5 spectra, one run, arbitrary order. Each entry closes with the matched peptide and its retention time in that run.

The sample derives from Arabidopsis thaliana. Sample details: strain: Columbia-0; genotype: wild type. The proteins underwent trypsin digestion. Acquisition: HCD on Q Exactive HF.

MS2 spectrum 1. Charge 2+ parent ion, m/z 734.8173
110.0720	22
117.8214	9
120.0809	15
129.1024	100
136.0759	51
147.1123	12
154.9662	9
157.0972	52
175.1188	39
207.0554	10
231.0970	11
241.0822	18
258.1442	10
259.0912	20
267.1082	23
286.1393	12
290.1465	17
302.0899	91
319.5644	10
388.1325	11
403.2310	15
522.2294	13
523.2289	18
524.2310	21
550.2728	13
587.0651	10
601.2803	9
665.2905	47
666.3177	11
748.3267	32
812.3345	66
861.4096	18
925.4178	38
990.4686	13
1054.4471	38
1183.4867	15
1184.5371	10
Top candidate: GVEEEIM[+15.9949]DM[+15.9949]IDR (confident)
Assignments: 129.10: a(2), 157.10: b(2), 175.12: y(1), 231.10: int. EE-CO, 241.08: int. EE-H2O, 258.14: a(3), 259.09: int. EE, 286.14: b(3), 290.15: y(2), 388.13: int. EEE, 403.23: y(3), 550.27: y(4), 665.29: y(5), 748.33: y(6)-CH4SO, 812.33: y(6), 861.41: y(7)-CH4SO, 925.42: y(7), 1054.45: y(8), 1183.49: y(9)
RT (min): 74.5

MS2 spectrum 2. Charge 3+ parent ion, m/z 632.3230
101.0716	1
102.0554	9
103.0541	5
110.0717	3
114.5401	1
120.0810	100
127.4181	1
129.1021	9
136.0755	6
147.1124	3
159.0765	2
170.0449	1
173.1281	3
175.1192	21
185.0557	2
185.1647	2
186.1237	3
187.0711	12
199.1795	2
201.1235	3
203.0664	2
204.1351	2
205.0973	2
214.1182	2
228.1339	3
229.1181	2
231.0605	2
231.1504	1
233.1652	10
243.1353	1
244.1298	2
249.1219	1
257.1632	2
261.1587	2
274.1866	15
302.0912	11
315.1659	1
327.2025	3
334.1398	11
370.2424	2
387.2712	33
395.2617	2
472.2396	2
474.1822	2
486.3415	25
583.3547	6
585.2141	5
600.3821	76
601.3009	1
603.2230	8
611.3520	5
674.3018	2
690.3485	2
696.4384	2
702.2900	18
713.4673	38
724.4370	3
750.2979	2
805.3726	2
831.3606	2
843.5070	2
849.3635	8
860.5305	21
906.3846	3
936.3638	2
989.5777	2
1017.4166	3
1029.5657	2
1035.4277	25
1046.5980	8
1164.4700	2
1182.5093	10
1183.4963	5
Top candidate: DDDKEVFGEFLNVLVR (confident)
Assignments: 102.06: imm E, 120.08: imm F, 159.08: int. GE-CO, 175.12: y(1), 186.12: int. NV-CO, 187.07: int. GE, 201.12: int. EV-CO, 203.07: a(2), 205.10: int. FG, 214.12: int. NV, 228.13: int. LN, 229.12: int. EV, 231.06: b(2), 233.17: int. FL-CO, 244.13: int. DK, 257.16: y(2)-NH3, 261.16: int. FL, 274.19: y(2), 327.20: int. LNV, 334.14: int. FGE, 370.24: y(3)-NH3, 387.27: y(3), 472.24: int. DKEV, 474.18: b(4), 486.34: y(4), 583.35: y(5)-NH3, 585.21: b(5)-H2O, 600.38: y(5), 603.22: b(5), 674.30: a(6), 696.44: y(6)-NH3, 702.29: b(6), 713.47: y(6), 831.36: b(7)-H2O, 843.51: y(7)-NH3, 849.36: b(7), 860.53: y(7), 906.38: b(8), 989.58: y(8), 1017.42: b(9)-H2O, 1029.57: y(9)-NH3, 1035.43: b(9), 1046.60: y(9), 1164.47: b(10)-H2O
RT (min): 119.6

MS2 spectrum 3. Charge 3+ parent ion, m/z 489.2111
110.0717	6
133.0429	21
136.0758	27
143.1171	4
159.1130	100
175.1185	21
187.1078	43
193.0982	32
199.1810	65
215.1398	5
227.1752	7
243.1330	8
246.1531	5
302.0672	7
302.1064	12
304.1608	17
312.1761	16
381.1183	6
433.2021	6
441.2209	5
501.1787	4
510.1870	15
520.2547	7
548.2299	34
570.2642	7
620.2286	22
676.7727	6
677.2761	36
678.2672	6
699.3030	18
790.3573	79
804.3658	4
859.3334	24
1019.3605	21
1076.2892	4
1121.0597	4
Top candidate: LIGYC[+57.0215]C[+57.0215]EEEHR (confident)
Assignments: 110.07: imm H, 133.04: imm C(cam), 136.08: imm Y, 175.12: y(1), 199.18: a(2), 227.18: b(2), 312.18: y(2), 441.22: y(3), 501.18: y(7)-H2O++, 510.19: y(7)++, 570.26: y(4), 620.23: y(9)++, 676.77: y(10)++, 699.30: y(5), 859.33: y(6), 1019.36: y(7)
Probable co-eluting peptide: SVLEDEER [z=2] - 187.11: b(2), 304.16: y(2), 433.20: y(3), 548.23: y(4), 677.28: y(5), 790.36: y(6)
RT (min): 40.0

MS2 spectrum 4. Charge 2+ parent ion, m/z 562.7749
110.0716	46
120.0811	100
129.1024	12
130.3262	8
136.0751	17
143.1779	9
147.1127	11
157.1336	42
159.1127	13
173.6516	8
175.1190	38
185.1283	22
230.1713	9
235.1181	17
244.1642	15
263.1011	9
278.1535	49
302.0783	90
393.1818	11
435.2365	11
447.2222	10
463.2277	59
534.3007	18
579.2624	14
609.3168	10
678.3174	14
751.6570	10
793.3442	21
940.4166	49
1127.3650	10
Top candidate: LAFDVWDMK (confident)
Assignments: 120.08: imm F, 129.10: y(1)-H2O, 147.11: y(1), 157.13: a(2), 185.13: b(2), 263.10: int. FD, 278.15: y(2), 393.18: y(3), 447.22: b(4), 579.26: y(4), 678.32: y(5), 793.34: y(6), 940.42: y(7)
RT (min): 97.7

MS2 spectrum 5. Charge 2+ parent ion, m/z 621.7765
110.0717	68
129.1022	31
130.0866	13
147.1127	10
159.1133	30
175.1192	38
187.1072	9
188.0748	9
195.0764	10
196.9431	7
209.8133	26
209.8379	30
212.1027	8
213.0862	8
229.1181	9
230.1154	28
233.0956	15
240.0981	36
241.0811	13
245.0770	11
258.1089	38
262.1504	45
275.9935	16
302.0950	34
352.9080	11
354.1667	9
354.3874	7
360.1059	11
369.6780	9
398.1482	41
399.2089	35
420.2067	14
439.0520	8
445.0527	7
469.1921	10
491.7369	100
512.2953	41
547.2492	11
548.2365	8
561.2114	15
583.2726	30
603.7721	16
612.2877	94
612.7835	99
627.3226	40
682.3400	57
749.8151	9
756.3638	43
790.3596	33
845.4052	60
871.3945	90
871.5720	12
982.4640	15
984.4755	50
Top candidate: MEHYVYSGEK (confident)
Assignments: 110.07: imm H, 129.10: y(1)-H2O, 130.09: y(1)-NH3, 147.11: y(1), 233.10: a(2), 398.15: b(3), 420.21: y(4), 491.74: y(8)++, 547.25: y(9)-H2O++, 561.21: b(4), 583.27: y(5), 682.34: y(6), 845.41: y(7), 982.46: y(8)
Probable co-eluting peptide: QEIDEDLHSR [z=2] - 175.12: y(1), 258.11: b(2), 262.15: y(2), 399.21: y(3), 512.30: y(4), 627.32: y(5), 756.36: y(6), 871.39: y(7), 984.48: y(8)
RT (min): 34.0